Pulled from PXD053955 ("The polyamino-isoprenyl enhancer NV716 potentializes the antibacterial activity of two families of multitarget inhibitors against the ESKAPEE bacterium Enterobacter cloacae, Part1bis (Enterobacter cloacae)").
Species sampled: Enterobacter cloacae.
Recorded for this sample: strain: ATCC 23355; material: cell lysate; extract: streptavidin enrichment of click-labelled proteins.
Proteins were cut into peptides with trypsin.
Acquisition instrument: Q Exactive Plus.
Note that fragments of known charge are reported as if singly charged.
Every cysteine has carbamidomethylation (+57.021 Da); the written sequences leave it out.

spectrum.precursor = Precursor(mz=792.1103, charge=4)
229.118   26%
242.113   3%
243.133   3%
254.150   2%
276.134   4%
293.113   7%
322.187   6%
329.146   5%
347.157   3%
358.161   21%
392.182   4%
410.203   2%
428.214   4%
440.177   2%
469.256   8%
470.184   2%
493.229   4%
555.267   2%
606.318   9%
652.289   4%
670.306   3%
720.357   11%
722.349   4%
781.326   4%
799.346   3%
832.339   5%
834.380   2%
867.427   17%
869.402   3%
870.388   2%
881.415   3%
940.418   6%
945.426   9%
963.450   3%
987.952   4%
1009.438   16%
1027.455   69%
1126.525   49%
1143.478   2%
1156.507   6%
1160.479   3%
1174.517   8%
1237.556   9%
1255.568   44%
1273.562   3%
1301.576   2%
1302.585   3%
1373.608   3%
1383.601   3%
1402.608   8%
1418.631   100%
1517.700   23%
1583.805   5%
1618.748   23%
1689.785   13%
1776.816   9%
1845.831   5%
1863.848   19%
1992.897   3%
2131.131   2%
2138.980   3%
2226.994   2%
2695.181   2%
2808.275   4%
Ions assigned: 322.187 (y2), 469.256 (y3), 606.318 (y4), 720.357 (y5), 867.427 (y6), 1126.525 (y8), 1255.568 (y9), 1418.631 (y10), 1517.700 (y11), 1618.748 (y12), 1689.785 (y13), 1776.816 (y14), 1863.848 (y15), 2695.181 (y23), 2808.275 (y24), 229.118 (b2), 358.161 (b3), 722.349 (b7), 940.418 (b9), 1027.455 (b10), 1174.517 (b11), 1302.585 (b12), 2138.980 (b20), 1237.556 (y9-H2O), 1845.831 (y15-H2O), 987.952 (y16-NH3²⁺), 963.450 (b10-CH4SO), 1009.438 (b10-H2O), 1156.507 (b11-H2O), 243.133 (int LE), 276.134 (int FQ), 293.113 (int YE), 347.157 (int SSAT), 392.182 (int VYE), 493.229 (int TVYE)
Peptide: DLELGGHM[+15.9949]ASFQSSATVYEVCFNHFFR
Posterior probability: 99%
Molecular formula: C141H201N37O43S2; Theoretical neutral mass: 3164.4120 Da; Explained intensity: 85%; Measured neutral mass: 3164.412 Da; Order taken from the database: D1-L2, G5-H7, M8-A9, F26-R27